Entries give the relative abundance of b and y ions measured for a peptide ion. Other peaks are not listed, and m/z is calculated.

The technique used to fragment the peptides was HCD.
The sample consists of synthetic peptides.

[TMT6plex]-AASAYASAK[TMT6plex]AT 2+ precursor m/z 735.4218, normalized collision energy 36
[301.207,83] b1 | [372.244,59] b2
[459.276,59] b3 | [530.314,69] b4
[548.361,29] y3 | [619.398,24] y4
[640.374,100] b9++ | [675.893,56] b10++
[693.377,57] b5 | [706.430,40] y5
[764.414,43] b6 | [777.467,39] y6
[851.446,31] b7 | [922.483,18] b8
[940.530,32] y7 | [1011.567,18] y8
[1098.599,22] y9 | [1169.636,22] y10

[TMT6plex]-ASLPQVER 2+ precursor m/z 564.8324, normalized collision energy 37
[175.119,85] y1 | [301.207,17] b1
[304.162,3] y2 | [388.239,33] b2
[403.230,5] y3 | [501.323,100] b3
[531.289,4] y4 | [598.376,3] b4
[628.341,36] y5 | [726.435,69] b5
[741.425,10] y6 | [825.503,20] b6
[828.457,32] y7 | [954.546,30] b7

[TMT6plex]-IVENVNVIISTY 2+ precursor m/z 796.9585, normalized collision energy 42
[182.081,8] y1 | [283.129,5] y2
[343.254,13] b1 | [442.323,19] b2
[571.365,22] b3 | [685.408,83] b4
[784.477,49] b5 | [898.520,100] b6
[997.588,29] b7 | [1110.672,4] b8

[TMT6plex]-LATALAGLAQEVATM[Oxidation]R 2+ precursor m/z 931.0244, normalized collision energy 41
[175.119,40] y1 | [343.254,100] b1
[414.291,64] b2 | [494.239,2] y4
[515.339,69] b3 | [586.376,85] b4
[593.308,1] y5 | [699.460,61] b5
[770.497,39] b6 | [827.519,67] b7
[940.603,29] b8 | [1011.640,22] b9
[1139.699,10] b10 | [1268.741,9] b11
[1367.810,3] b12 | [1438.847,2] b13

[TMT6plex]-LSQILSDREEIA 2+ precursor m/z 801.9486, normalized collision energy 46
[203.139,4] y2 | [343.254,35] b1
[430.286,32] b2 | [558.345,100] b3
[571.840,3] b8++ | [617.325,44] y5
[636.361,2] b9++ | [671.429,53] b4
[732.352,4] y6 | [784.513,21] b5
[819.384,7] y7 | [871.545,6] b6
[932.468,8] y8 | [986.572,14] b7
[1045.552,5] y9 | [1173.611,3] y10
[1260.643,11] y11

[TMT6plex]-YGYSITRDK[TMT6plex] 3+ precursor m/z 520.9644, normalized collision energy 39
[324.206,7] y3++ | [376.276,73] y1
[393.234,20] b1 | [450.255,27] b2
[491.303,67] y2 | [535.795,20] b7++
[556.319,7] y7++ | [584.830,53] y8++
[593.309,27] b8++ | [613.318,47] b3
[700.350,100] b4 | [813.434,20] b5

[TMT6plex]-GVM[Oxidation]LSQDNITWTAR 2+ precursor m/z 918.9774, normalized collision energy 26
[175.119,33] y1 | [386.260,33] b2
[533.283,17] y4 | [861.458,100] y7
[976.497,50] b7 | [1191.575,17] y10
[1304.672,17] b10

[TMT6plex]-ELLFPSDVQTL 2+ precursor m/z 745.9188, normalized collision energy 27
[132.102,5] y1 | [233.150,31] y2
[361.208,11] y3 | [472.297,3] b2
[585.381,25] b3 | [732.449,100] b4
[759.388,15] y7 | [906.457,2] y8
[916.534,6] b6 | [1031.561,50] b7
[1130.630,51] b8 | [1258.688,22] b9

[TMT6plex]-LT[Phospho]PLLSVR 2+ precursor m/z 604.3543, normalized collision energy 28
[175.119,10] y1 | [274.187,2] y2
[343.254,6] b1 | [361.219,6] y3
[474.303,4] y4 | [524.268,32] b2
[684.440,100] y6 | [734.405,2] b4
[847.489,6] b5

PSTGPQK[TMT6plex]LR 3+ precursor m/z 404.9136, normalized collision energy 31
[175.119,6] y1 | [185.092,5] b2
[435.790,8] y5++ | [464.301,17] y6++
[514.824,40] y7++ | [519.811,1] b8++
[558.340,100] y8++

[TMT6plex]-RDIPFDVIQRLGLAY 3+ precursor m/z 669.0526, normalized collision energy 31
[182.081,20] y1 | [251.153,30] b2++
[253.118,10] y2 | [487.269,100] b6++
[536.803,20] b7++ | [593.345,10] b8++
[820.468,20] y7 | [877.020,20] b13++
[912.538,20] b14++ | [933.552,20] y8
[1032.620,20] y9

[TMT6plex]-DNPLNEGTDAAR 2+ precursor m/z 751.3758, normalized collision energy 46
[175.119,99] y1 | [246.156,11] y2
[317.193,96] y3 | [345.197,91] b1
[432.220,6] y4 | [459.240,100] b2
[533.268,3] y5 | [556.293,30] b3
[590.289,23] y6 | [669.377,21] b4
[719.332,6] y7 | [783.420,13] b5
[833.375,7] y8 | [912.462,4] b6
[946.459,3] y9 | [969.484,2] b7
[1043.512,8] y10 | [1157.555,8] y11
[1185.558,2] b9

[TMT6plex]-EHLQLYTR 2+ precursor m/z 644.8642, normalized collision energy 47
[175.119,50] y1 | [276.167,9] y2
[359.213,61] b1 | [369.211,29] b4++
[439.230,12] y3 | [496.272,100] b2
[552.314,12] y4 | [609.356,52] b3
[680.373,12] y5 | [737.414,32] b4
[793.457,12] y6 | [850.498,5] b5
[930.516,16] y7